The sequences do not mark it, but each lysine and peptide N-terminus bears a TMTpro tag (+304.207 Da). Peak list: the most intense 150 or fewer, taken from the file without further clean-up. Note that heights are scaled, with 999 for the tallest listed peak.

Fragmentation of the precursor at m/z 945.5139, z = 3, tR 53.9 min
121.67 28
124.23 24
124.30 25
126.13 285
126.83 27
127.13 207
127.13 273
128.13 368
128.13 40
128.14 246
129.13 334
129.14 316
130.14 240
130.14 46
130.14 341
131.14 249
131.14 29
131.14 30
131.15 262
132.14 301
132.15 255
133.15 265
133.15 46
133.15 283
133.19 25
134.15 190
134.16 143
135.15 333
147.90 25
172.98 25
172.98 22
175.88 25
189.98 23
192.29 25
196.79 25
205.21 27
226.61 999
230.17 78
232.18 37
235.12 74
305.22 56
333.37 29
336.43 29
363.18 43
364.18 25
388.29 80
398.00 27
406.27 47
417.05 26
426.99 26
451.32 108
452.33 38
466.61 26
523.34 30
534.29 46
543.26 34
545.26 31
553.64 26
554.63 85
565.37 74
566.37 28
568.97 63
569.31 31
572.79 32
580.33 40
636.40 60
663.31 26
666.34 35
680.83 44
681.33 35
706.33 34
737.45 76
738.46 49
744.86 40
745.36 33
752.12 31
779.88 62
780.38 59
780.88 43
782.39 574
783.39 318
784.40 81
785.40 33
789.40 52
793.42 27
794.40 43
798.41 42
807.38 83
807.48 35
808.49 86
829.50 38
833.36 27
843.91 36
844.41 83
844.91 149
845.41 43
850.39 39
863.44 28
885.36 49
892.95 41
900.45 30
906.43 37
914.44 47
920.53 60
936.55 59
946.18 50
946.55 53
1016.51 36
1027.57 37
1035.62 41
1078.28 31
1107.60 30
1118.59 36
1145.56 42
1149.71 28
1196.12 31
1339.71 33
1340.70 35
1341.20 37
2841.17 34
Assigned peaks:
y1: 451.32
y2: 565.37
y3: 636.40
y4: 737.45
y5: 808.49
y6: 936.55
y7: 1035.62
b1: 406.27
b3: 580.33
b5: 782.39
b7: 1016.51
b8++: 572.79
b12++: 779.88
b13++: 843.91
b14++: 900.45
int. PHQ: 363.18
int. PHQSQQ: 706.33
tag ion: 305.22
reporter ion: 126.13
reporter ion: 127.13
reporter ion: 127.13
reporter ion: 128.13
reporter ion: 128.13
reporter ion: 128.14
reporter ion: 129.13
reporter ion: 129.14
reporter ion: 130.14
reporter ion: 130.14
reporter ion: 130.14
reporter ion: 131.14
reporter ion: 131.14
reporter ion: 131.14
reporter ion: 131.15
reporter ion: 132.14
reporter ion: 132.15
reporter ion: 133.15
reporter ion: 133.15
reporter ion: 133.15
reporter ion: 134.15
reporter ion: 134.16
reporter ion: 135.15
y1 iso1: 452.33
y2 iso1: 566.37
y4 iso1: 738.46
b12++ iso1: 780.38
b12++ iso2: 780.88
b5 iso1: 783.39
b5 iso2: 784.40
b5 iso3: 785.40
Sequence: TSSSDPHQSQQAQLVQATANK (prob. 90%)
Modifications: only the fixed ones | Calculated mass: 2833.4815 Da | Mass error: +13.5 ppm | Backbone bonds with an ion: 14 of 20 | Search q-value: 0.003 | Protein match: Signal transducer and activator of transcription (Stat2, Q3UDU1) | Taxon: Mus musculus | Measured neutral mass: 2833.520 Da

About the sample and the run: Sample source (organism): Mus musculus. Neocortex tissue fractions run on short gels, in-gel trypsin digestion, TMT 18-plex labelling, pooling, basic pH reverse phase fractionation, nano C18 LC-MS/MS (90 min gradient) in data-dependent HCD mode on an Orbitrap. Conditions of this sample: run type: fraction series; material: neocortex; fraction: basic pH fraction 64. Digestion was done with trypsin. MS/MS on Orbitrap Exploris 480, fragmentation by HCD.